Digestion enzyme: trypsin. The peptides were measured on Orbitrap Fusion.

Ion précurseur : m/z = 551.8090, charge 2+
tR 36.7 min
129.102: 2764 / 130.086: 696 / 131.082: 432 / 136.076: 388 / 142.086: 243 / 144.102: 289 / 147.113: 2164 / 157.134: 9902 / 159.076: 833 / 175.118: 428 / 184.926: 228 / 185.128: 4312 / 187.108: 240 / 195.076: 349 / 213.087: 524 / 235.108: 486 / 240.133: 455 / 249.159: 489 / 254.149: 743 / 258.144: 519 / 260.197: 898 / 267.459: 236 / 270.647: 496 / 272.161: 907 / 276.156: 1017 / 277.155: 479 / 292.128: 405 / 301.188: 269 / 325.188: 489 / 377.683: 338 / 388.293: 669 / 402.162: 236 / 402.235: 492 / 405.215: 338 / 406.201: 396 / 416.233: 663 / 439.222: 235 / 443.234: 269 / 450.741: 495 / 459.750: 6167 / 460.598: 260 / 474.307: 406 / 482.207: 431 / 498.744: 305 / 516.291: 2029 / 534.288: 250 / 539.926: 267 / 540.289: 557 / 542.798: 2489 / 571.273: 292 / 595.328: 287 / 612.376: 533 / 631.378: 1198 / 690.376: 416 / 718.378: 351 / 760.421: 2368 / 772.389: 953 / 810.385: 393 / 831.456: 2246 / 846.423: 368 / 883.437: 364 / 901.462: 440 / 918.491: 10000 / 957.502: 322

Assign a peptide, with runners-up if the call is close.
ALSAENEKLK - 99%

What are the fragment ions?
- 129.102: y1-H2O
- 130.086: y1-NH3
- 131.082: internal SA-CO
- 147.113: y1
- 157.134: a2
- 159.076: internal SA
- 185.128: b2
- 240.133: internal EK-H2O
- 254.149: b3-H2O
- 258.144: internal EK
- 260.197: y2
- 272.161: b3
- 325.188: b4-H2O
- 388.293: y3
- 402.162: internal SAEN
- 416.233: y7++
- 450.741: y8-H2O++
- 459.750: y8++
- 516.291: y9++
- 631.378: y5
- 760.421: y6
- 831.456: y7
- 901.462: y8-NH3
- 918.491: y8

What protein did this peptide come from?
Alanine--tRNA ligase (alaS, C0D0N9, [Clostridium] asparagiforme), residues 751 to 760.

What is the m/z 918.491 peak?
The identity of the m/z 918.491 peak is y8: the last 8 residues (SAENEKLK), charge 1+.